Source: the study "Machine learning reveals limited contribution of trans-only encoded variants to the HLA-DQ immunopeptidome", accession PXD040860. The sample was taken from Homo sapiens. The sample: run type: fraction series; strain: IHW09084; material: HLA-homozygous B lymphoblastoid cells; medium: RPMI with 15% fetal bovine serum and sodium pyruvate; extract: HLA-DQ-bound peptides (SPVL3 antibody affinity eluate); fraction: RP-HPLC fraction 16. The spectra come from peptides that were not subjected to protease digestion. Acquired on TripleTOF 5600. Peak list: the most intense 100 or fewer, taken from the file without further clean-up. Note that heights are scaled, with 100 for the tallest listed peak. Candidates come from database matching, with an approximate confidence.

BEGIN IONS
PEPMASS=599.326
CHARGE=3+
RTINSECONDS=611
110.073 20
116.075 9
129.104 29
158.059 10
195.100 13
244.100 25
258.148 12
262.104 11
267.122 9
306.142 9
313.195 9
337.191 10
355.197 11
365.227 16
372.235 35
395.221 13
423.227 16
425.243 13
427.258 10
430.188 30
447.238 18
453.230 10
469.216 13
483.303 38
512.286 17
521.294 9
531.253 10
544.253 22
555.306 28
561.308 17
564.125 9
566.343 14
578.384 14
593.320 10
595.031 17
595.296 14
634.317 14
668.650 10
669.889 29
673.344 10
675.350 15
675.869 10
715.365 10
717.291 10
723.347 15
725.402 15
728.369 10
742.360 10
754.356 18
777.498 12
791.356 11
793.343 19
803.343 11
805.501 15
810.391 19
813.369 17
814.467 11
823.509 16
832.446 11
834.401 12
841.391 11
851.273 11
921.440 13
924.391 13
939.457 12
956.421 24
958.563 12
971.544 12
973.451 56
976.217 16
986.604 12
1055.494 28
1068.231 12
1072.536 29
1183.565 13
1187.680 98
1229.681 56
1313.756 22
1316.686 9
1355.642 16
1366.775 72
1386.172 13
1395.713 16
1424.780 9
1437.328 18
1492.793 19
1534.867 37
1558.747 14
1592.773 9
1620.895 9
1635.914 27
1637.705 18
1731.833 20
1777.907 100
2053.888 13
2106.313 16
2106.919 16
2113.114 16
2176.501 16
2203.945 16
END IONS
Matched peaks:
262.104: y(2) +EN
430.188: y(4) +PA
723.347: y(6) +RH
810.391: y(7) +S
973.451: y(8) +Y
1072.536: y(9) +V
483.303: b(4)
823.509: b(7) +IQV
1366.775: b(11)
1534.867: b(13) +PA
832.446: b(14)(2+) +E
793.343: y(7)-NH3
956.421: y(8)-NH3
1055.494: y(9)-NH3
1183.565: y(10)-NH3
578.384: b(5)-H2O
805.501: b(7)-H2O
593.320: prec-H2O(3+)
110.073: immonium H
Suggested sequence: RTPKIQVYSRHPAEN
Chance of being right: 99%
Modified residues: none
Molecular formula: C78H126N26O23
Matched intensity: 26%
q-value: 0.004
Source protein: Beta-2-microglobulin (B2M, P61769)
Residues: 23-37
Species: Homo sapiens